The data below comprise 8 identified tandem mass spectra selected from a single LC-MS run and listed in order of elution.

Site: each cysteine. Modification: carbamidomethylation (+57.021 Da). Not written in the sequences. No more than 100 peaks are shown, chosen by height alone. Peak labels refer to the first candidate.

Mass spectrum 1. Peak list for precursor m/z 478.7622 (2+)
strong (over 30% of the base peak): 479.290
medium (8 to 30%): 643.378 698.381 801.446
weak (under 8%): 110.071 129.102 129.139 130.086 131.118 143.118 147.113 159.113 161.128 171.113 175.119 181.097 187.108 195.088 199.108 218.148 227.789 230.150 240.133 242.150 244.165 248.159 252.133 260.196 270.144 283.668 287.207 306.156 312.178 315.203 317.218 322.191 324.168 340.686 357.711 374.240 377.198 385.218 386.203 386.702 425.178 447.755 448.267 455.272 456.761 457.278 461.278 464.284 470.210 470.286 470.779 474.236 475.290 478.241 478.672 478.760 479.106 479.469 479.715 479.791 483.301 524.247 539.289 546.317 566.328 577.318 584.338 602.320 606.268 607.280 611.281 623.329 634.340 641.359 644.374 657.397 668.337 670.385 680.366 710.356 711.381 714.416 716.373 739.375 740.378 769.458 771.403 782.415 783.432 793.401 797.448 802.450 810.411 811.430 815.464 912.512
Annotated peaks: 129.102 y1-H2O, 130.086 y1-NH3, 147.113 y1, 218.148 y2, 385.218 b3, 478.760 p 2+, 539.289 b5, 668.337 b6, 711.381 a7, 739.375 b7, 740.378 b7 isotope, 782.415 y8-H2O, 810.411 b8
Rank 1: RVEPGEAAK
Conf.: fairly confident, 90%
Modified residues: none | Calculated mass: 955.5087 Da | Protein: UPF0690 protein C1orf52 homolog (Q9CWU4)
Probable co-eluting peptide: SVHGTEVTK [z=2] - 187.108 b2, 248.159 y2, 324.168 b3, 577.318 y5, 611.281 b6, 634.340 y6, 771.403 y7

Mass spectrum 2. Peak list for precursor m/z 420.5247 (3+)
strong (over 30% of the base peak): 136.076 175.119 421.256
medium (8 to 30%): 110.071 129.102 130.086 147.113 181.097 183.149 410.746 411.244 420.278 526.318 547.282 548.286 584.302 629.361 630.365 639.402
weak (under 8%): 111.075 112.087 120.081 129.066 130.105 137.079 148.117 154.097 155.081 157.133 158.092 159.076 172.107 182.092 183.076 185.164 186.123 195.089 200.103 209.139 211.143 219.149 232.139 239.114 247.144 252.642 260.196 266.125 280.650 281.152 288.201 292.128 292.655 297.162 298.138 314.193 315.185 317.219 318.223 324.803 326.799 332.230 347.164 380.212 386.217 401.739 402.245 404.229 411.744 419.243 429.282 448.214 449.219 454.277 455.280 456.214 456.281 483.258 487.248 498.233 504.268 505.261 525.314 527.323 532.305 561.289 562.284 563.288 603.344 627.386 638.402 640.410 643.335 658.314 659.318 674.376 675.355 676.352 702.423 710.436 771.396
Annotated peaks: 110.071 Imm-H, 111.075 Imm-H isotope, 112.087 Imm-R-NH3, 158.092 y1-NH3, 172.107 a2, 175.119 y1, 182.092 b2-H2O, 183.076 b2-NH3, 200.103 b2, 643.335 y5, 771.396 y6
Rank 1: AQCEQSHLMR
Conf.: confident, 99%
Modified residues: only the fixed ones | Calculated mass: 1258.5547 Da | Protein: Mutated in colorectal cancers (Mcc, E9PWI3)
Probable co-eluting peptide: QALAHGLK [z=2] - 147.113 y1, 260.196 y2, 317.219 y3, 454.277 y4, 525.314 y5, 638.402 y6

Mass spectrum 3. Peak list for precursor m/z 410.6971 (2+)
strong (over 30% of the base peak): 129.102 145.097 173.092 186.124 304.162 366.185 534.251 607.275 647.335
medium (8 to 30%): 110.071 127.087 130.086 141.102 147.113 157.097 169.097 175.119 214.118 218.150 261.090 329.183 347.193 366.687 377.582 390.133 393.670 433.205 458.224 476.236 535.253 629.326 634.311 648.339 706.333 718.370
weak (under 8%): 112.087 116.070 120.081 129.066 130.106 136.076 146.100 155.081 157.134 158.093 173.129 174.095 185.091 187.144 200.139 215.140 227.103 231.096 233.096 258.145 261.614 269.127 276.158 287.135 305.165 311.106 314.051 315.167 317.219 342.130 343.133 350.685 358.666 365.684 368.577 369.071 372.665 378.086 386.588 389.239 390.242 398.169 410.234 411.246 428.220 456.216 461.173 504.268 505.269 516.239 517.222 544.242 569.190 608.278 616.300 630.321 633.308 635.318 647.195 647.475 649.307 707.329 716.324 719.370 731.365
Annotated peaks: 129.102 y1-H2O, 130.086 y1-NH3, 130.106 y1-H2O isotope, 147.113 y1, 186.124 a2, 200.139 y2-H2O, 214.118 b2, 218.150 y2, 329.183 y3-H2O, 347.193 y3, 390.133 internal-MEE, 458.224 y4-H2O, 461.173 internal-MEEA, 476.236 y4, 607.275 y5, 608.278 y5 isotope
Rank 1: NVMEEAK
Conf.: confident, 99%
Modified residues: none | Calculated mass: 819.3797 Da | Protein: Coatomer subunit beta' (Copb2, O55029)
Probable co-eluting peptide: TALTEER [z=2] - 173.092 b2, 175.119 y1, 304.162 y2, 433.205 y3, 534.251 y4, 647.335 y5, 718.370 y6

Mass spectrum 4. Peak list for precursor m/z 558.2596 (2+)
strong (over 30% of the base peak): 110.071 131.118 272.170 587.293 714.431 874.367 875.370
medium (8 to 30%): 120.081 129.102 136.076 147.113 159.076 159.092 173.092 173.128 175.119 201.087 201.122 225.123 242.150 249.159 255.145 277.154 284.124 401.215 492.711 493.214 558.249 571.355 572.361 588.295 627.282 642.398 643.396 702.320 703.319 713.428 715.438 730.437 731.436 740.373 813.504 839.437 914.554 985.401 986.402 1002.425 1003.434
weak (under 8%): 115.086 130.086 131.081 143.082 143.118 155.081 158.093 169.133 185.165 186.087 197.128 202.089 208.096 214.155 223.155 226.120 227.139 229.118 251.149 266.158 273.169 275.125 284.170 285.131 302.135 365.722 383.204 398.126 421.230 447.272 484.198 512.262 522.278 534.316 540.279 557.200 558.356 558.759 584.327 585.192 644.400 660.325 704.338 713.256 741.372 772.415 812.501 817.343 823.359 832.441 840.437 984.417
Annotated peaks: 158.093 y1-NH3, 159.092 Imm-W, 175.119 y1, 214.155 a2, 225.123 b2-NH3, 242.150 b2, 255.145 y2-NH3, 272.170 y2, 383.204 y3-H2O, 401.215 y3, 492.711 y8-H2O 2+, 493.214 y8-H2O 2+ isotope, 587.293 y4, 588.295 y4 isotope, 702.320 y5, 703.319 y5 isotope, 817.343 y6, 874.367 y7, 875.370 y7 isotope, 984.417 y8-H2O, 985.401 y8-NH3, 986.402 y8-NH3 isotope, 1002.425 y8, 1003.434 y8 isotope
Rank 1: IQGDDWEPR
Conf.: fairly confident, 90%
Modified residues: none | Calculated mass: 1114.5043 Da
Probable co-eluting peptide: AETVAAPVTVR [z=2] - 201.087 b2, 302.135 b3, 571.355 y5, 713.428 y7, 812.501 y8

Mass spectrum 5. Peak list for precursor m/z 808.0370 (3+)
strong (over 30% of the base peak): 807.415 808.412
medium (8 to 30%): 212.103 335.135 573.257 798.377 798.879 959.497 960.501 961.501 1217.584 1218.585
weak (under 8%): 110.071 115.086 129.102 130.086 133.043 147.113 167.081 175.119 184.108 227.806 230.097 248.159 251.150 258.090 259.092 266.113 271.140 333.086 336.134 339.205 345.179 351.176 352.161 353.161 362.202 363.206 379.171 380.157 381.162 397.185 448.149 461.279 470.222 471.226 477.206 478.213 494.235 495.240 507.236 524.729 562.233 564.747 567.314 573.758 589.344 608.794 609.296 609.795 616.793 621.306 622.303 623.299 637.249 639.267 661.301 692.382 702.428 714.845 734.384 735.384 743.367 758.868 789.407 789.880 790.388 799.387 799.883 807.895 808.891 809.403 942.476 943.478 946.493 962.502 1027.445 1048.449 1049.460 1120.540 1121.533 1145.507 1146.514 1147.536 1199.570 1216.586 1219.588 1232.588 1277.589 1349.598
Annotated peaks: 110.071 Imm-H, 129.102 y1-H2O, 130.086 y1-NH3, 133.043 Imm-C(cam), 147.113 y1, 251.150 b2, 345.179 y3-H2O, 461.279 b4, 507.236 y5, 524.729 y10 2+, 564.747 y11-NH3 2+, 573.257 y11 2+, 573.758 y11 2+ isotope, 589.344 b5, 702.428 b6, 1048.449 y10, 1049.460 y10 isotope, 1145.507 y11, 1146.514 y11 isotope, 1277.589 b11
Rank 1: IHPLQIDQCGDPPNNTDGSESK
Conf.: confident, 99%
Modified residues: only the fixed ones | Calculated mass: 2421.0867 Da | Protein: Trafficking protein particle complex 8 (Trappc8, A0A286YCX6)
Probable co-eluting peptide: QGPNPCPQLCVNTK [z=2] - 248.159 y2, 362.202 y3, 494.235 b5, 734.384 y6, 959.497 y8, 1216.586 y10

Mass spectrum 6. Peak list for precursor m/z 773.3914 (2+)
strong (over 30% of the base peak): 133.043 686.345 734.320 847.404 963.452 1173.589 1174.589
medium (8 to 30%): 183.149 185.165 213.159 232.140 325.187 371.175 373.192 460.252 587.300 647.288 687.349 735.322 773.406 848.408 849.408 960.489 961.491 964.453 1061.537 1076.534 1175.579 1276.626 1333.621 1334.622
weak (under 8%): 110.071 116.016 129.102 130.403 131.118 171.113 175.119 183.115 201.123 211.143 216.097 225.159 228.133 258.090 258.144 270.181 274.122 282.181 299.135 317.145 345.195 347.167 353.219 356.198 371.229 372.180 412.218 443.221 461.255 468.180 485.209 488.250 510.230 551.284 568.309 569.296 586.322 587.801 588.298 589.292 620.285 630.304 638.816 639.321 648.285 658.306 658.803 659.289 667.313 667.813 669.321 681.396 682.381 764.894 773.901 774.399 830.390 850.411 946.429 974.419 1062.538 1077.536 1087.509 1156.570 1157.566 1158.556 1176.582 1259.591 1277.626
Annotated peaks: 133.043 Imm-C(cam), 175.119 y1, 183.149 internal-PI-CO, 185.165 a2, 211.143 internal-PI, 213.159 b2, 228.133 internal-IN, 258.090 internal-CP, 274.122 internal-LC, 325.187 internal-PIN, 345.195 a3, 371.175 internal-LCP, 372.180 internal-LCP isotope, 373.192 b3, 443.221 y4-NH3, 460.252 y4, 461.255 y4 isotope, 488.250 internal-PINY, 587.300 y10 2+, 587.801 y10 2+ isotope, 588.298 y10 2+ 2nd isotope, 589.292 y5, 658.306 y11-H2O 2+, 658.803 y11-NH3 2+, 667.313 y11 2+, 667.813 y11 2+ isotope, 669.321 y6-NH3, 686.345 y6, 687.349 y6 isotope, 849.408 y7, 850.411 y7 isotope, 946.429 y8-NH3, 963.452 y8, 964.453 y8 isotope, 1076.534 y9, 1077.536 y9 isotope, 1156.570 y10-NH3, 1157.566 y10-NH3 isotope, 1173.589 y10, 1174.589 y10 isotope, 1333.621 y11, 1334.622 y11 isotope
Rank 1: VLCPINYPESPTR
Conf.: confident, 99%
Modified residues: only the fixed ones | Calculated mass: 1544.7657 Da | Protein: E3 ubiquitin-protein ligase TRIM47 (Trim47, Q8C0E3)

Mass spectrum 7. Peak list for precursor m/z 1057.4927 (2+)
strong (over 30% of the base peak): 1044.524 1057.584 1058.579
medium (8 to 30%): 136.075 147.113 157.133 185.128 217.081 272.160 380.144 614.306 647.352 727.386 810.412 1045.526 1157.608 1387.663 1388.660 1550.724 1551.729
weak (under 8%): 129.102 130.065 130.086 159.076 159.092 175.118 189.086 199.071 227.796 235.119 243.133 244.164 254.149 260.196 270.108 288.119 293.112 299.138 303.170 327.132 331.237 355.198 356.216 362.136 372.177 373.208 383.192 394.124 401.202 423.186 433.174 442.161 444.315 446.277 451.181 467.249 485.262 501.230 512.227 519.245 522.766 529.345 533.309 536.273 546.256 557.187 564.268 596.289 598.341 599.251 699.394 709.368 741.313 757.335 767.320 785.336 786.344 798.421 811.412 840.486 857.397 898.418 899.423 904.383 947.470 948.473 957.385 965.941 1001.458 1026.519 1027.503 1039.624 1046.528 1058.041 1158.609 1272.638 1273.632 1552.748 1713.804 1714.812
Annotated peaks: 129.102 y1-H2O, 130.086 y1-NH3, 136.075 Imm-Y, 147.113 y1, 157.133 a2, 159.076 internal-AS, 159.092 Imm-W, 185.128 b2, 189.086 internal-SE-CO, 199.071 internal-SE-H2O, 217.081 internal-SE, 235.119 internal-PH, 244.164 a3, 254.149 b3-H2O, 260.196 y2, 270.108 internal-ASE-H2O, 272.160 b3, 288.119 internal-ASE, 293.112 internal-EY, 299.138 internal-YY-CO, 327.132 internal-YY, 362.136 internal-SEY-H2O, 373.208 a4, 380.144 internal-SEY, 383.192 b4-H2O, 394.124 internal-YDD, 401.202 b4, 442.161 internal-YYD, 446.277 y3, 451.181 internal-ASEY, 512.227 internal-PHYN, 522.766 y8 2+, 533.309 y4, 536.273 a5, 546.256 b5-H2O, 557.187 internal-YYDD, 564.268 b5, 647.352 y5, 785.336 internal-PHYNSW, 786.344 internal-PHYNSW isotope, 810.412 y6, 811.412 y6 isotope, 857.397 y13 2+, 947.470 y7, 948.473 y7 isotope, 957.385 b8, 1026.519 y8-H2O, 1027.503 y8-NH3, 1044.524 y8, 1045.526 y8 isotope, 1046.528 y8 2nd isotope, 1157.608 y9, 1158.609 y9 isotope, 1272.638 y10, 1273.632 y10 isotope, 1387.663 y11, 1388.660 y11 isotope, 1550.724 y12, 1551.729 y12 isotope, 1713.804 y13, 1714.812 y13 isotope
Rank 1: IASEYYDDLPHYNSWIK
Conf.: confident, 99%
Modified residues: none | Calculated mass: 2112.9793 Da | Protein: Sphingolipid delta(4)-desaturase DES1 (Degs1, O09005)

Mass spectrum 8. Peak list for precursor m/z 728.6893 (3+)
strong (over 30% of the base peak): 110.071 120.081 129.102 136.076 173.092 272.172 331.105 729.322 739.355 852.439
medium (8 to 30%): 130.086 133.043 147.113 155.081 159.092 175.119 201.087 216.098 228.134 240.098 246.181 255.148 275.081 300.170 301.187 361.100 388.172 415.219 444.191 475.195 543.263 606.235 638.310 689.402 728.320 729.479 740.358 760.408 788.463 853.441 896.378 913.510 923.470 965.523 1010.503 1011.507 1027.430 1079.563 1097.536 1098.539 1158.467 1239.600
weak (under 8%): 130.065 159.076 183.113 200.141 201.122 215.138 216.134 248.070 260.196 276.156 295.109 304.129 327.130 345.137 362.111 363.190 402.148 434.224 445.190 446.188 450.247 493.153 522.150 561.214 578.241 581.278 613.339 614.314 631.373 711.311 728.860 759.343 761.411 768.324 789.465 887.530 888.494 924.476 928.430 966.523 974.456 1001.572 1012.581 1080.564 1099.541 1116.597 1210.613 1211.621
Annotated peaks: 129.102 y1-H2O, 130.086 y1-NH3, 136.076 Imm-Y, 147.113 y1, 173.092 a2, 201.087 b2, 260.196 y2, 415.219 b4, 631.373 y5, 759.343 b7, 760.408 y6, 761.411 y6 isotope, 923.470 y7, 924.476 y7 isotope, 1010.503 y8, 1011.507 y8 isotope, 1097.536 y9, 1098.539 y9 isotope, 1099.541 y9 2nd isotope, 1210.613 y10, 1211.621 y10 isotope
Rank 1: AEITSQESQISSYEEELLK
Conf.: confident, 99%
Modified residues: none | Calculated mass: 2183.0481 Da | Protein: Epidermal growth factor receptor substrate 15 (Eps15, P42567)

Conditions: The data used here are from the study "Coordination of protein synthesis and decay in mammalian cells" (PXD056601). Source organism: Mus musculus. Peptides were generated by digestion with trypsin. The mass spectrometer used was Orbitrap Exploris 480, with HCD as the fragmentation method.